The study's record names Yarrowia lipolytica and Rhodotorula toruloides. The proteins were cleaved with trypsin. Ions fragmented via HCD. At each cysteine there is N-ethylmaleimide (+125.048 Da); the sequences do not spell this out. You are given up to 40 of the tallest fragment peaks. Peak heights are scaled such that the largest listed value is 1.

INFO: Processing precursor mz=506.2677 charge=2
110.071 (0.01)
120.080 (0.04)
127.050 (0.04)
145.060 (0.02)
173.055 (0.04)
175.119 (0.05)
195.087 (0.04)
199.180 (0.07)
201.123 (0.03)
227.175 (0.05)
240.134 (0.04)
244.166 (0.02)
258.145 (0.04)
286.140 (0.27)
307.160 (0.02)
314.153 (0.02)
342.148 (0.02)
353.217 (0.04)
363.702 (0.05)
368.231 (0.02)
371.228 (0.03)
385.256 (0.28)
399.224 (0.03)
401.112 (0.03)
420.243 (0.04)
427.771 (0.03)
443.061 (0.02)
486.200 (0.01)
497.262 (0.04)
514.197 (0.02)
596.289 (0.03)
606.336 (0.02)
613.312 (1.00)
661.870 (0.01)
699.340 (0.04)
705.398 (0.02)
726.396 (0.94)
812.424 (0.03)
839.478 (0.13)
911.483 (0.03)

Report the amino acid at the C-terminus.
That is arginine (R).

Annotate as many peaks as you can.
y1 = 175.12; y3 = 385.26; y4 = 613.31; y4^2+ = 307.16; y5 = 726.40; y5^2+ = 363.70; y6 = 839.48; y6^2+ = 420.24; b2 = 173.06; b3 = 286.14; b4 = 399.22; y3-17 = 368.23; y4-17 = 596.29; a2 = 145.06; a3 = 258.15; a4 = 371.23; precursor-18^2+ = 497.26; internal IL-28 = 199.18; internal IL = 227.18; internal LC-28 = 314.15; internal LC = 342.15

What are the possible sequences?
  GDILCPIR	99%
Probable second peptide in the scan: GHVNVVVIGHVDSGK, 3+, precursor 506.28. Ions: b2 = 195.09; b6 = 606.34; y7 = 699.34; b7 = 705.40; y8 = 812.42